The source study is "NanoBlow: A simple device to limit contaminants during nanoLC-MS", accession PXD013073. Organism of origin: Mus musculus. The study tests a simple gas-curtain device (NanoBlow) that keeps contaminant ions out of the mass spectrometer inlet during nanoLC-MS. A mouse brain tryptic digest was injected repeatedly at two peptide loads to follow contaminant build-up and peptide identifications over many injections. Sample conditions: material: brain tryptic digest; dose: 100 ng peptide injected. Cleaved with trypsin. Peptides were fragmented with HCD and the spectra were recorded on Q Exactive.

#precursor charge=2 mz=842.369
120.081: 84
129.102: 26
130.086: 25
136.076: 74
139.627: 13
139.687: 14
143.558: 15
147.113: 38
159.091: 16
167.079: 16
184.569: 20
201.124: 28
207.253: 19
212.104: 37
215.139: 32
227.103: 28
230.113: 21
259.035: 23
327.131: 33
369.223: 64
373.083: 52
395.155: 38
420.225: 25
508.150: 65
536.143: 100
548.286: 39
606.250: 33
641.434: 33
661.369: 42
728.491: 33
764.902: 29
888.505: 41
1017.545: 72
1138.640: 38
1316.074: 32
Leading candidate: C[+39.9949]DNYMENLLQC[+57.0215]IK
Match confidence: likely, 75%
Not ruled out: anything else [unlikely, 25%]
Observed mass: 1682.723 Da
Fragment annotation: 129.102 [y1-H2O]; 130.086 [y1-NH3]; 136.076 [Imm-Y]; 147.113 [y1]; 259.035 [b2]; 373.083 [b3]; 420.225 [y3]; 508.150 [a4]; 536.143 [b4]; 548.286 [y4]; 661.369 [y5]; 888.505 [y7]; 1017.545 [y8]